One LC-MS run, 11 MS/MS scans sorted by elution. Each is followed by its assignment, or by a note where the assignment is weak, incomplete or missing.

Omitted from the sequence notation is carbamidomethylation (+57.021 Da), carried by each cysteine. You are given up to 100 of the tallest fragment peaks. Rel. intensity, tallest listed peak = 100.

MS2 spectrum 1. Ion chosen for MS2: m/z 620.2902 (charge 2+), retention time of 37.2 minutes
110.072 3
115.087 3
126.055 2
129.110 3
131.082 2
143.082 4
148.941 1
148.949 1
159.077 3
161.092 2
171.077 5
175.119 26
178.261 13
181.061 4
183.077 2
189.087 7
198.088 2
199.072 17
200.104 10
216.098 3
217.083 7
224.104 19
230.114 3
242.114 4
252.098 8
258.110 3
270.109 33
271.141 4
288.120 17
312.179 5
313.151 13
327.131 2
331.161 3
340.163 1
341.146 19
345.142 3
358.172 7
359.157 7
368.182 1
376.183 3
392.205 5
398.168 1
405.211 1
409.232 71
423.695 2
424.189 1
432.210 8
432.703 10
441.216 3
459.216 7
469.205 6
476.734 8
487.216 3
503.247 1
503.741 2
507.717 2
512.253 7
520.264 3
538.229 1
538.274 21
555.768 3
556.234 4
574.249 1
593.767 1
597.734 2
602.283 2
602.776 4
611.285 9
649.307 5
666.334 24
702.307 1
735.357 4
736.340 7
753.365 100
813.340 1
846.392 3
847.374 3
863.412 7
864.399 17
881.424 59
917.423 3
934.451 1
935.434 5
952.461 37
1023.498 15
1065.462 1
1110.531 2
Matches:
1. ESAAQSQEPHR (secure)
Peaks accounted for:
ion	m/z
y6	753.365
y3	409.232
y7	881.424
y8	952.461
b3-H2O	270.109
y1	175.119
y5	666.334
y4	538.274
b4-H2O	341.146
y7-NH3	864.399
b2-H2O	199.072
b3	288.120
y9	1023.498
int. AQ	200.104
y7-NH3++	432.703
precursor-H2O++	611.285
y8++	476.734
y7-H2O++	432.210
y9++	512.253
y7-H2O	863.412
int. SAAQ	358.172
b2	217.083
b4	359.157
a2	189.087
y6-NH3	736.340
b5-H2O	469.205
y3-NH3	392.205
y2	312.179
y5-NH3	649.307
y8-NH3	935.434
b6-H2O	556.234
y6-H2O	735.357
int. AA	143.082
int. AAQ	271.141
int. QS	216.098
y7++	441.216
b5	487.216
H immonium	110.072
y4-H2O	520.264
int. SAA	230.114
a4	331.161
int. SA	159.077
int. QE	258.110
int. SQE	345.142
int. AA-CO	115.087
y10++	555.768
int. SQE-H2O	327.131
int. QS-H2O	198.088
y9-NH3++	503.741
int. SA-CO	131.082
y10	1110.531
b8-H2O	813.340
b10	1065.462
y8-H2O	934.451
y9-H2O++	503.247
b7	702.307
b6	574.249
y6-H2O++	368.182

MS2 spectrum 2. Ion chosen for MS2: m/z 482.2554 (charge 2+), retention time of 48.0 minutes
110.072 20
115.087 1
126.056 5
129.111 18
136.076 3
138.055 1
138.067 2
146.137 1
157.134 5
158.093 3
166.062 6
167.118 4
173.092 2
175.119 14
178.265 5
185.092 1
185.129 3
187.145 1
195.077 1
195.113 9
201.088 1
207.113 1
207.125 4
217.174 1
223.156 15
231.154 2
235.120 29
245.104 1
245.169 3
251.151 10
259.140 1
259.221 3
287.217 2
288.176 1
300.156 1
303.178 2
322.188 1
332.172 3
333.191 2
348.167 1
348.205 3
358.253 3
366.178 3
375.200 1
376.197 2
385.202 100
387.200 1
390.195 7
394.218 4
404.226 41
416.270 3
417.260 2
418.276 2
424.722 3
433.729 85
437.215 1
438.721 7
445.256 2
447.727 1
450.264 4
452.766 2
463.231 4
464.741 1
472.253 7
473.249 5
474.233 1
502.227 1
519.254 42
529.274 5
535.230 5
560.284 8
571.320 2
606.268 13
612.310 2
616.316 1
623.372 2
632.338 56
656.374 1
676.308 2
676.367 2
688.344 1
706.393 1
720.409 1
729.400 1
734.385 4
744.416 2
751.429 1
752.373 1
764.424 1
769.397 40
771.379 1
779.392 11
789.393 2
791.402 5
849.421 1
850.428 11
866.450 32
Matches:
1. PPHIDAGTR (secure)
Peaks accounted for:
ion	m/z
y7++	385.202
y8++	433.729
y6	632.338
y5	519.254
y4	404.226
y7	769.397
y8	866.450
int. PH	235.120
H immonium	110.072
int. HI-CO	223.156
y1	175.119
int. HI	251.151
b2	195.113
b5	560.284
precursor-H2O++	473.249
int. PH-CO	207.125
a2	167.118
int. PHID	463.231
y1-NH3	158.093
b3	332.172
int. HID	366.178
int. PHI	348.205
y8-H2O++	424.722
y3	333.191
a4	417.260
b4	445.256
b8	789.393
y7-H2O++	376.197
y5-NH3	502.227
y8-NH3	849.421
y4-NH3	387.200
b8-H2O	771.379
b7	688.344
y7-NH3	752.373
int. HIDA	437.215
y2-NH3	259.140
int. IDA	300.156

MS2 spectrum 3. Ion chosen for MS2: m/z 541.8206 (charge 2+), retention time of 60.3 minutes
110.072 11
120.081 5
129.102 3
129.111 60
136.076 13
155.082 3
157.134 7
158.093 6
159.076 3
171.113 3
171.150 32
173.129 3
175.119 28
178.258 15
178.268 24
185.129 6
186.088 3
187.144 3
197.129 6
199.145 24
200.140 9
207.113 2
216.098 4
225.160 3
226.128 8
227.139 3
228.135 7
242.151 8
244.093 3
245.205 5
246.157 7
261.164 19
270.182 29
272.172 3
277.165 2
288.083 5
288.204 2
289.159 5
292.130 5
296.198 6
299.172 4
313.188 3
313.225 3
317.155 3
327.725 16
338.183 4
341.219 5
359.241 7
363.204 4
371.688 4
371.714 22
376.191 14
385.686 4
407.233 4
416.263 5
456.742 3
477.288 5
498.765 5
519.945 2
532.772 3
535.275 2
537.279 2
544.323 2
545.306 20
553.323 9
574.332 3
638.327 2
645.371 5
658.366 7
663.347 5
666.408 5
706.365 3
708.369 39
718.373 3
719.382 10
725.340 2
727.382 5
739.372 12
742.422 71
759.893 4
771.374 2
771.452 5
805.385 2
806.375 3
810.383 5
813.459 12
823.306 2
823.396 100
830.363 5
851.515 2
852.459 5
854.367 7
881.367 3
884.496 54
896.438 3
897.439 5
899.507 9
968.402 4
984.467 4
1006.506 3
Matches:
1. VVAAPASQLAR (secure)
Peaks accounted for:
ion	m/z
y7	742.422
y9	884.496
a2	171.150
b3	270.182
y1	175.119
b2	199.145
y7++	371.714
y8	813.459
int. VAA	242.151
y3	359.241
y2	246.157
y1-NH3	158.093
y6	645.371
b4	341.219
y8++	407.233
y7-NH3++	363.204
y5	574.332
a4	313.225
int. QLA	313.188

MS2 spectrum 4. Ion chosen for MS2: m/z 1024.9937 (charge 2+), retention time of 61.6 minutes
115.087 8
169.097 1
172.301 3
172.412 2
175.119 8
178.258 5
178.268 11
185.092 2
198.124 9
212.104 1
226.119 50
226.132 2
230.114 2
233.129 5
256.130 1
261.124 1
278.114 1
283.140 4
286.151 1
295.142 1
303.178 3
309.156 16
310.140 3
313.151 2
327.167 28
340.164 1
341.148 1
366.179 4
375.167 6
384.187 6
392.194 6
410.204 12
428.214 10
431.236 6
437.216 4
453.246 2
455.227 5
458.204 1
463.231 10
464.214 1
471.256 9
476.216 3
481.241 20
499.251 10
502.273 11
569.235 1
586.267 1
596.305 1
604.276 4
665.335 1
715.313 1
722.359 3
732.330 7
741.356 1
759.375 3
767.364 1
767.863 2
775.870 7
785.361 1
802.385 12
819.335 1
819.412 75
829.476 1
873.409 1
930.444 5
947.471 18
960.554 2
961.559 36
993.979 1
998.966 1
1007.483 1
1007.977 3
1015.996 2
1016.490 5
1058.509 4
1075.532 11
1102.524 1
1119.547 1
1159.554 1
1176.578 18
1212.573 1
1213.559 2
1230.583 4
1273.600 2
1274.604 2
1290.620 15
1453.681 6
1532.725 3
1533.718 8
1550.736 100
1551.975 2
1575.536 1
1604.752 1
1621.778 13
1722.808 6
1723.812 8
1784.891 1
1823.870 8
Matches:
1. PQTTAPYNTQQPGYAQQR (secure)
Peaks accounted for:
ion	m/z
y13	1550.736
y7	819.412
b2	226.119
b3	327.167
b5-H2O	481.241
y8	947.471
y10	1176.578
b3-H2O	309.156
y11	1290.620
y14	1621.778
b4-H2O	410.204
y7-NH3	802.385
y9	1075.532
y4	502.273
b5	499.251
b4	428.214
a2	198.124
a5	471.256
y1	175.119
y13-NH3	1533.718
y16	1823.870
y15 13C	1723.812
y13++	775.870
int. PYNTQQ	732.330
y15	1722.808
y12	1453.681
y3	431.236
int. PYN	375.167
y8-NH3	930.444
int. TQQP	455.227
precursor-NH3++	1016.490
int. PY-CO	233.129
int. PYNTQ	604.276
b11	1230.583
y9-NH3	1058.509
int. QPG	283.140
b3-NH3	310.140
b7	759.375
int. PYNT	476.216
y6	722.359
y13-H2O	1532.725
y2	303.178
y13-NH3++ 13C	767.863
int. QT	230.114
b11-NH3	1213.559
y11-NH3 13C	1274.604
precursor-H2O++	1015.996
y11-NH3	1273.600
b11-H2O	1212.573
b10	1102.524
y13-NH3++	767.364
int. YN	278.114
y14-NH3	1604.752
b8	873.409
b6	596.305
int. PY	261.124
y10-NH3	1159.554
b7-H2O	741.356
y2-NH3	286.151
y5	665.335
int. AP	169.097
int. QT-H2O	212.104

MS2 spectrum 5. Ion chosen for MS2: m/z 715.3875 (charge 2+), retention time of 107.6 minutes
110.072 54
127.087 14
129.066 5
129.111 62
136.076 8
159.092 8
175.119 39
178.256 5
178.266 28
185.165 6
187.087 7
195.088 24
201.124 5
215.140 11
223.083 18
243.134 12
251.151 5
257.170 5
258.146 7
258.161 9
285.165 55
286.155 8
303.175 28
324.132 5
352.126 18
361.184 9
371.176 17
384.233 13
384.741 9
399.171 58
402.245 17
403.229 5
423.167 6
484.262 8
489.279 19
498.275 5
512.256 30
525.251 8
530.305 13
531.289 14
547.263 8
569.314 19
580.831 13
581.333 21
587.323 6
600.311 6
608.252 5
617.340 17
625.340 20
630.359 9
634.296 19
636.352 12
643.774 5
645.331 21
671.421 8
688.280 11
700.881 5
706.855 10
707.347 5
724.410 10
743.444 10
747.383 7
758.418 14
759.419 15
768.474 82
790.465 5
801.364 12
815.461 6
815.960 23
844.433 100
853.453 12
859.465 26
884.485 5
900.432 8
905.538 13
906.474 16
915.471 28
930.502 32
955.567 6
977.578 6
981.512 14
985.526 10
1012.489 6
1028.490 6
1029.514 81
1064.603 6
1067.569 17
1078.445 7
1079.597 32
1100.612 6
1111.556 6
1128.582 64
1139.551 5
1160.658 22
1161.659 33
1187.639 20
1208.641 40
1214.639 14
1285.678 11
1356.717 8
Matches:
1. IESGLATIN[Deamidated]GNLAR (favoured)
2. IESGLATINGN[Deamidated]LAR (outside chance)
Too few site-determining ions to place the modification firmly.
Peaks accounted for (first sequence):
ion	m/z
y1	175.119
y9	930.502
y8	859.465
y6	645.331
y12	1187.639
y7	758.418
y5	530.305
b2	243.134
a2	215.140
y11	1100.612

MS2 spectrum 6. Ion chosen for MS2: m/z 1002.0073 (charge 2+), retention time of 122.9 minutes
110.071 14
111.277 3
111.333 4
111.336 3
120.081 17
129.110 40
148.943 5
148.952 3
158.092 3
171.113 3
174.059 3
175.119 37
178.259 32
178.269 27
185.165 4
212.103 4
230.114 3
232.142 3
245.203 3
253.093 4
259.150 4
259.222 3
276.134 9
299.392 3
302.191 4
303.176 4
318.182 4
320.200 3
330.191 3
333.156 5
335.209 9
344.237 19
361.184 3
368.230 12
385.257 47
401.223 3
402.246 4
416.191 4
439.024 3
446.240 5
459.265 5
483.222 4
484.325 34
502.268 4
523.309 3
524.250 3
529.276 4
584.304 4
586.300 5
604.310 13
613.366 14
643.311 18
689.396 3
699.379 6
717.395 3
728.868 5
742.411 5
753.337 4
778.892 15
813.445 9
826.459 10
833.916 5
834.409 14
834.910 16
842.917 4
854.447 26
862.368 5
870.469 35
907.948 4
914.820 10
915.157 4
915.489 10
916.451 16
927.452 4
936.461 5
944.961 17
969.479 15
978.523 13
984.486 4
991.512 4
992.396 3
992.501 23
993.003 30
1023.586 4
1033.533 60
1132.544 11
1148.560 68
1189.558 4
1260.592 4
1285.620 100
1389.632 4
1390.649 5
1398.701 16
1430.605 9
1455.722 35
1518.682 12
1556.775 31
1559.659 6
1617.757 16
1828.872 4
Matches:
1. IGFQTGLHDYGAEEVPLR as its M+1 isotope (secure)
Peaks accounted for:
ion	m/z
y11	1285.620
y10	1148.560
y9	1033.533
y3	385.257
y1	175.119
y13	1455.722
y8	870.469
y4	484.325
y14	1556.775
precursor-NH3++	993.003
b8	854.447
precursor-H2O++	992.501
y11++	643.311
F immonium	120.081
y17++	944.961
b15	1617.757
y15-NH3++ 13C	834.910
y12	1398.701
y16++	916.451
y14++	778.892
b9	969.479
H immonium	110.071
y15-NH3++	834.409
y5	613.366
b6	604.310
y3-NH3	368.230
b14	1518.682
b10	1132.544
a8	826.459
y7	813.445
int. FQ	276.134
b7-H2O	699.379
b6-H2O	586.300
y17-NH3++	936.461
b4	446.240
int. GFQ	333.156
y6	742.411
y15-H2O++	833.916
int. HD	253.093
b3	318.182
y16-NH3++	907.948
b11	1189.558
int. QT-H2O	212.103
b13	1389.632
y15++	842.917
b12	1260.592
b5-H2O	529.276
y1-NH3	158.092
a7	689.396
int. QT	230.114
b7	717.395
b2	171.113

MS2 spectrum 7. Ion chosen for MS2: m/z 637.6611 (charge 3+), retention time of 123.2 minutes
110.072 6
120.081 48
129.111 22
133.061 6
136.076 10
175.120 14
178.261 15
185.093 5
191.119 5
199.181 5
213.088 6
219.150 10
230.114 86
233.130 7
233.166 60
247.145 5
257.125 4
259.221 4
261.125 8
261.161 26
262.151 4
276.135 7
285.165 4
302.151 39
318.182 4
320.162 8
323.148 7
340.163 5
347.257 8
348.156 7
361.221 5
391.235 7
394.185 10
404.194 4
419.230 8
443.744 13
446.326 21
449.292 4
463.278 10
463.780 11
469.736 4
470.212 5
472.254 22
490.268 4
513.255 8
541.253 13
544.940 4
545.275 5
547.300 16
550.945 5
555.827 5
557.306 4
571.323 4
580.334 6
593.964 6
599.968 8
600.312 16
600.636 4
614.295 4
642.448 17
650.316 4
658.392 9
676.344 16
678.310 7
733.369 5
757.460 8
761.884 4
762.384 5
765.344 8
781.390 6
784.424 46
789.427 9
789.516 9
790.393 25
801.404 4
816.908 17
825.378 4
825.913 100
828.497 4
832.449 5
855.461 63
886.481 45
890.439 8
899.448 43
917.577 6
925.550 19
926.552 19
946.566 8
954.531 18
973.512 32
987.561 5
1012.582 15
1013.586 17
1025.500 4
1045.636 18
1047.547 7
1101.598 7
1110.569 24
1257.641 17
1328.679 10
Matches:
1. IFAGGHAFHSPLEWVSR (secure)
Peaks accounted for:
ion	m/z
y15++	825.913
a2	233.166
F immonium	120.081
y7	886.481
y16++	899.448
y8	973.512
b2	261.161
y14++	790.393
y9	1110.569
y15-H2O++	816.908
y10	1257.641
y4	547.300
y5	676.344
y1	175.120
y7++	443.744
y11	1328.679
y6	789.427
y16-H2O++	890.439
y16+++	599.968
b10++	513.255
int. FAG	276.135
int. AGGH	323.148
H immonium	110.072
y14-H2O++	781.390
y12++	733.369
int. SP	185.093
y13++ 13C	762.384
y3	361.221
y15+++	550.945
y13++	761.884
b10	1025.500
b9++	469.736
y2	262.151
b8	801.404

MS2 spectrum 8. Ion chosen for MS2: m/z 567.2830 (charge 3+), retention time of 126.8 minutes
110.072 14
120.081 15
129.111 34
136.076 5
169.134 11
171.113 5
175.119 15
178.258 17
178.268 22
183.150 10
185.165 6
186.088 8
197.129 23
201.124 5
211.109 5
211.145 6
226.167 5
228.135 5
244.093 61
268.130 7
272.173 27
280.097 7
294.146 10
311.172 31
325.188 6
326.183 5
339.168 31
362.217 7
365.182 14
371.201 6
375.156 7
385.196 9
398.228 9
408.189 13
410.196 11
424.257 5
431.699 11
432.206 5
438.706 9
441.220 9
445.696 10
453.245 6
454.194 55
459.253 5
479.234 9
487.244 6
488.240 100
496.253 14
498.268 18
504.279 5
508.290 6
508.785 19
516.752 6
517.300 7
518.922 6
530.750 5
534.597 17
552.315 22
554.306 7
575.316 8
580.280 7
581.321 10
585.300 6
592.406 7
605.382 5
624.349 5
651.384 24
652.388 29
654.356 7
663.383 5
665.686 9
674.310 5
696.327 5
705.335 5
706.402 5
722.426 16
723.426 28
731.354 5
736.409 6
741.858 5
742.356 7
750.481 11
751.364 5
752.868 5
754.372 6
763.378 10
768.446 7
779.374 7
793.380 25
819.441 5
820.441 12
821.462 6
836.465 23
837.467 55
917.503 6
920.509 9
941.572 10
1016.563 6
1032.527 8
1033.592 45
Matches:
1. IGMDLHDQTLADLTR as its M+1 isotope (favoured)
Peaks accounted for:
ion	m/z
y14++	793.380
y1	175.119
H immonium	110.072
y9	1032.527
y5	575.316
y8	917.503
y10++	585.300
y4	504.279
y8++	459.253
b2	171.113

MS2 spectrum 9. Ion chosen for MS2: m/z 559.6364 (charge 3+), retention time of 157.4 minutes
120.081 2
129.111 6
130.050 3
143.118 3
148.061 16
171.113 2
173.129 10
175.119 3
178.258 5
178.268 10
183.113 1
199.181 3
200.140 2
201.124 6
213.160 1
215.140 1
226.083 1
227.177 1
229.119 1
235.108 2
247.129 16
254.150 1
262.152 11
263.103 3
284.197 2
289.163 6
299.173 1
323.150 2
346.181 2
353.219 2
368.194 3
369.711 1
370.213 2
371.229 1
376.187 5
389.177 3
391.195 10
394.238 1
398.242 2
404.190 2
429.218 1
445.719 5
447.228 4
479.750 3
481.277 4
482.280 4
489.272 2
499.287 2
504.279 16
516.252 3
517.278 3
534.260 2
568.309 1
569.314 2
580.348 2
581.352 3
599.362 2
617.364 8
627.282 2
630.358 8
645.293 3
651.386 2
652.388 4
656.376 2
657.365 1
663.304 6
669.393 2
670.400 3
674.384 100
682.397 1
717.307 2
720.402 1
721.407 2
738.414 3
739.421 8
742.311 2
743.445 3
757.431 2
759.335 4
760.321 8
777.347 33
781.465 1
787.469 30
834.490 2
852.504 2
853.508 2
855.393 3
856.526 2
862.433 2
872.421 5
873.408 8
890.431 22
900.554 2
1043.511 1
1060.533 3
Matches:
1. YALIVGIGINVSVM[Oxidation]PD (outside chance)
2. YALIVGGIINVSVM[Oxidation]PD (outside chance)
The order of two neighbouring residues is in doubt.
Peaks accounted for (first sequence):
ion	m/z
y7	777.347
b8	787.469
y8	890.431
y7-NH3	760.321
b6	617.364
y8-NH3	873.408
y6	663.304
y8-H2O	872.421
y7-H2O	759.335
y6-H2O	645.293
y10	1060.533
int. IGI	284.197
b6-H2O	599.362
b9	900.554
b2	235.108
int. IGIN	398.242
y10-NH3	1043.511

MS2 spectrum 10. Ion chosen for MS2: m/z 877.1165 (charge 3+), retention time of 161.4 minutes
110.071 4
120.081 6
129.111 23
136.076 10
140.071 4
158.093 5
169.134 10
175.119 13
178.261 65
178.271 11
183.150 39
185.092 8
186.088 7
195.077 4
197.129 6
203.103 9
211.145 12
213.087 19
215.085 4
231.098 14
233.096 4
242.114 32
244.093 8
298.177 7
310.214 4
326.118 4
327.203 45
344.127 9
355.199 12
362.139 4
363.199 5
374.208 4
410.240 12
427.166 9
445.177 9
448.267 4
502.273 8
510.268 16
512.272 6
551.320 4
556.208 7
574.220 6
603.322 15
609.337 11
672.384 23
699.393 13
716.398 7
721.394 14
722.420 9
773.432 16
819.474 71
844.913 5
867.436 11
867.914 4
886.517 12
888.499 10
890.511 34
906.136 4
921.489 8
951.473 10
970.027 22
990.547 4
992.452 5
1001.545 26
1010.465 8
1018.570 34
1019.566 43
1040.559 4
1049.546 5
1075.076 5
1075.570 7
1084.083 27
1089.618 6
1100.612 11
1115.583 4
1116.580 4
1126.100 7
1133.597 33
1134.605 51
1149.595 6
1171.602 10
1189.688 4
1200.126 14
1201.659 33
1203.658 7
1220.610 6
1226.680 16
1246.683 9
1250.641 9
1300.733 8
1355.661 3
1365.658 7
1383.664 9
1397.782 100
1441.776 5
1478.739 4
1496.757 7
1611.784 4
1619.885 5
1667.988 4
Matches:
1. ETMTEVYRPLYLN[Deamidated]QAPLVFTSR (secure)
Peaks accounted for:
ion	m/z
y7	819.474
y19++	1134.605
y17++	1019.566
int. PL-CO	183.150
y8	890.511
y9	1018.570
y10	1133.597
y18++	1084.083
y9-NH3	1001.545
y16++	970.027
b2-H2O	213.087
y4	510.268
b2	231.098
y20++	1200.126
y1	175.119
y7++	410.240
int. PL	211.145
y5	609.337
Y immonium	136.076
y15++	888.499
y6	722.420
b3-H2O	344.127
b4-H2O	445.177
y21++	1250.641
b11	1383.664
a2	203.103
y11	1246.683
b8	1010.465
int. N[Deamidated]Q	244.093
b12	1496.757
y19-NH3++	1126.100
y18-NH3++	1075.570
b11-H2O	1365.658
b5-H2O	574.220
F immonium	120.081
b10	1220.610
y1-NH3	158.093
b8-H2O	992.452
y18-H2O++	1075.076
y3	363.199
y14	1619.885
y10-NH3	1116.580
b12-H2O	1478.739
int. TM-H2O	215.085
b3	362.139
b13	1611.784
int. PLY	374.208
int. PLV	310.214
y10-H2O	1115.583
int. TM	233.096
a11	1355.661

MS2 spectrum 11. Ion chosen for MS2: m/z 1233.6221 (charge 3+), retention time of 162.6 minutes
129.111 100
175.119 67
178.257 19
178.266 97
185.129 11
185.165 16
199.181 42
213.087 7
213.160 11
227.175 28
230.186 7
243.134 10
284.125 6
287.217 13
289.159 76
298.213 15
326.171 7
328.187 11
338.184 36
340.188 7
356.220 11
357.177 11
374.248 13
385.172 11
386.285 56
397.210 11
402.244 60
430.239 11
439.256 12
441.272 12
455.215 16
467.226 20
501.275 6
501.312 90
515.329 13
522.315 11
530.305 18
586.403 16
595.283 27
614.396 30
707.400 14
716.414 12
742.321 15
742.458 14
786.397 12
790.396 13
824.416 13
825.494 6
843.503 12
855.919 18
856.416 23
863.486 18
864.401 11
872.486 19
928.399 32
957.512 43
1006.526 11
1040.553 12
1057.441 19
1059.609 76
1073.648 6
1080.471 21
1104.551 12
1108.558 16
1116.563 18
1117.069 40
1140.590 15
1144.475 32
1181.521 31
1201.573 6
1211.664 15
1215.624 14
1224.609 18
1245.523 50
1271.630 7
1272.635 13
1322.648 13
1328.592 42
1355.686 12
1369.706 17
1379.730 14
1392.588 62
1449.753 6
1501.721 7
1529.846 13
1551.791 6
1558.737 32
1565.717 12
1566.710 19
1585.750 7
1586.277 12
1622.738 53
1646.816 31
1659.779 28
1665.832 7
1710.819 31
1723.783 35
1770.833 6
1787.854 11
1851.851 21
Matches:
1. IIETATGADALTFDDVLLQPGHSEVM[Oxidation]PGQTNIATR as its M+1 isotope (uncertain)
Peaks accounted for:
ion	m/z
y1	175.119
y9	957.512
a2	199.181
y16	1710.819
y16-CH4SO	1646.816
b2	227.175
y16++ 13C	856.416
y16++	855.919
b4-H2O	439.256
y7-NH3	786.397
y13-CH4SO	1355.686
y10	1104.551
y10-CH4SO	1040.553
b3	356.220
y30++	1585.750

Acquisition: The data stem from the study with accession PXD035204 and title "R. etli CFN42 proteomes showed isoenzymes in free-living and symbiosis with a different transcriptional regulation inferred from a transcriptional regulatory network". Sample: Rhizobium etli CFN 42. The sample: strain: CFN42; material: free-living cells; setting: free-living culture; time: 6 h growth; medium: minimal medium with ammonium chloride and succinate. Enzyme: trypsin. Fragmentation: HCD; instrument: LTQ.